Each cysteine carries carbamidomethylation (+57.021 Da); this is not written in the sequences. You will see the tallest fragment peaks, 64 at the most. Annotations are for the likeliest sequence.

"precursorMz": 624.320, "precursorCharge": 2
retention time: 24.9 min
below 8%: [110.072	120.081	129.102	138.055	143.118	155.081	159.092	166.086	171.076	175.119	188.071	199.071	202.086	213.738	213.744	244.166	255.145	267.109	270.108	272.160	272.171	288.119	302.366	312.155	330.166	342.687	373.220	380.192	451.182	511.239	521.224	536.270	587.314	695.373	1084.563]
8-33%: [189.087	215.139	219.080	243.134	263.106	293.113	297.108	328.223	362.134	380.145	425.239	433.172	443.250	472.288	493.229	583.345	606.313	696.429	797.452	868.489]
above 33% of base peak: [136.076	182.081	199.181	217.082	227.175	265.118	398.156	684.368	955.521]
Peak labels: y1 = 175.119 | y2 = 272.171 | y3 = 373.220 | y4 = 472.288 | y5 = 587.314 | y6 = 684.368 | y6^2 = 342.687 | y7 = 797.452 | y8 = 868.489 | y9 = 955.521 | y10 = 1084.563 | b2 = 293.113 | b3 = 380.145 | b4 = 451.182 | y2-NH3 = 255.145 | b3-H2O = 362.134 | b4-H2O = 433.172 | a2 = 265.118 | ESA-H2O internal = 270.108 | SAL internal = 272.160 | ESA internal = 288.119 | PDV internal = 312.155 | LPDV internal = 425.239 | imm Y = 136.076
Top hit: YESALPDVTPR
Reliability: 99%
Not ruled out: none close
PTMs: none | Molecular formula: C55H86N14O19 | Share of listed intensity explained: 41% | Bonds covered: 10 of 10 | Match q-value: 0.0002 | Source protein: Outer membrane beta-barrel protein (JBJ86_02020, A0AAN5PDM5) | Taxon: Legionella pneumophila | Peptide ends: one end was not made by the enzyme

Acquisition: Species of origin: Legionella pneumophila. Proteolysis was carried out with trypsin. The measurements used Q Exactive as the mass spectrometer and HCD for fragmentation.